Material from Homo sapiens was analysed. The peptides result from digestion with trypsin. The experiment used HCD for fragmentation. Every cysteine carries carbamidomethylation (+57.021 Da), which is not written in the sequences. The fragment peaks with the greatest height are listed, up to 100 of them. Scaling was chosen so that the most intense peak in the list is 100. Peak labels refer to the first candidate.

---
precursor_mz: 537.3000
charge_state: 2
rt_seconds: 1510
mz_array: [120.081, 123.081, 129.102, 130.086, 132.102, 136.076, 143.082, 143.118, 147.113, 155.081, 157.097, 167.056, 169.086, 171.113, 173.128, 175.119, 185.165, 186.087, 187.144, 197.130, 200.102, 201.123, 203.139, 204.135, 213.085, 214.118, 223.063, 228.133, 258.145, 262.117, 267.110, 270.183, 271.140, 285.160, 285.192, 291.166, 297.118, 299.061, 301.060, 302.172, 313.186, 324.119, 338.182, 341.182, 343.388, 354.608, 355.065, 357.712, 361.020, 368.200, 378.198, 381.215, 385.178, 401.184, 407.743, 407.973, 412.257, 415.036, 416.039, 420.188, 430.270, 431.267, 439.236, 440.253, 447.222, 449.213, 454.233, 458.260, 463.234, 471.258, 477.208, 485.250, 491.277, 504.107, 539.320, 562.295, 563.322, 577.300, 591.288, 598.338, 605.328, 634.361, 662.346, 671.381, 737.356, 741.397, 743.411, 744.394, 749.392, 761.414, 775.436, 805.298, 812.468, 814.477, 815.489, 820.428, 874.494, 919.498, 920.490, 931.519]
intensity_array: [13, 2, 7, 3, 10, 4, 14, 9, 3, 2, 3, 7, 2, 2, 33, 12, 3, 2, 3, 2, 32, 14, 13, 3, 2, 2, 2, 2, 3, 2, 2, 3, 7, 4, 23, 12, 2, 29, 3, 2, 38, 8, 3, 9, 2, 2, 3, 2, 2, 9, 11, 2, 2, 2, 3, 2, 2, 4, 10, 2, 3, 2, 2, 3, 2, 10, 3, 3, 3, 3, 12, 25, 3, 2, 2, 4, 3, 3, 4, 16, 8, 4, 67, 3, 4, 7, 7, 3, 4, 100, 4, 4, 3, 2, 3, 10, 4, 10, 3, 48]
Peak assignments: y1 +K 147.113, y2 +G 204.135, y3 +S 291.166, y4 +S 378.198, y5 +L 491.277, y6 +N 605.328, y7 +G 662.346, y8 +V 761.414, y8++ 381.215, y9 +I 874.494, y10 +G 931.519, b1 +(carb)-V 143.082, b2 +G 200.102, b3 +I 313.186, b4 +V 412.257, y1-H2O 129.102, y1-NH3 130.086, y8-H2O 743.411, y8-NH3 744.394, a3 285.192, internal-GI-CO 143.118, internal-VG 157.097, internal-GI 171.113, internal-LS-CO 173.128, internal-LS 201.123, internal-NL 228.133, internal-GIV 270.183, internal-VGN 271.140
Potential peptides:
1) (carb)-VGIVGNLSSGK [99%]
Mods: carbamylation on the N-terminus
Elemental formula: C45H80N14O16
Share of listed intensity explained: 56%
Bonds covered: 10 of 10
Order not fixed by the main ion series: none